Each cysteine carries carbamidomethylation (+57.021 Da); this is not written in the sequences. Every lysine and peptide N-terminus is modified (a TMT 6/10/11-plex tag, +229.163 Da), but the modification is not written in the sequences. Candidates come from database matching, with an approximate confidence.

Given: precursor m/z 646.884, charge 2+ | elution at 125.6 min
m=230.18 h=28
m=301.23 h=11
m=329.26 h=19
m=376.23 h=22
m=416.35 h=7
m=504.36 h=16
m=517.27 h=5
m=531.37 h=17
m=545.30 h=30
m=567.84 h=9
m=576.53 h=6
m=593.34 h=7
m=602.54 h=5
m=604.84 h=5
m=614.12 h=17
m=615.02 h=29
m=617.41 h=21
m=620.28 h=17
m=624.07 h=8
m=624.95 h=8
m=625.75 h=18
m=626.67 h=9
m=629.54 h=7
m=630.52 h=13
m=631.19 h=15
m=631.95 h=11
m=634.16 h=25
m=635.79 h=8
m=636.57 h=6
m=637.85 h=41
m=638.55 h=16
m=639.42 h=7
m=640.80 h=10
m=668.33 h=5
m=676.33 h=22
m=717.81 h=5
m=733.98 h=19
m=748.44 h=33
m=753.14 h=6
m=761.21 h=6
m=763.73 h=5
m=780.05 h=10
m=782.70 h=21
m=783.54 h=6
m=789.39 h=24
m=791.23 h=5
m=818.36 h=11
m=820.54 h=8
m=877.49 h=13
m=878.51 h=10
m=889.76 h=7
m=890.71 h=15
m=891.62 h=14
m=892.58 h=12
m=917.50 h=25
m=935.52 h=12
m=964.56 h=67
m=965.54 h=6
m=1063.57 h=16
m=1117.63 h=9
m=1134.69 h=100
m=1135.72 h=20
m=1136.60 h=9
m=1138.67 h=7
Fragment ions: y1 +K (376.23) | y2 +Q (504.36) | y3 +L (617.41) | y4 +M (748.44) | y5 +E (877.49) | y6 +S (964.56) | b1 +V (329.26) | b2 +S (416.35) | b3 +E (545.30) | b4 +M (676.33) | b5 +L (789.39) | b6 +Q (917.50) | a1 (301.23) | a3 (517.27) | precursor-H2O++ (637.85) | y5 iso1 (878.51) | y6 iso1 (965.54)
Suggested sequence: VSEMLQK
Estimated confidence: confident, 99%
Monoisotopic mass: 1291.7576 Da
Intensity explained: 37%
Bond coverage: 6 of 6
Protein: Guanine deaminase (Gda, Q9WTT6)
Protein's organism: Rattus norvegicus
Observed mass: 1291.753 Da
Cleavage: one end was not made by the enzyme

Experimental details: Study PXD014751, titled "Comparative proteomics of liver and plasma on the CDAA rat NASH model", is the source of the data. The sample under study is from Rattus norvegicus. Proteolysis: trypsin. The measurements used Orbitrap Fusion Lumos as the mass spectrometer and CID for fragmentation. The fragment scans are low resolution (about ±0.5 m/z).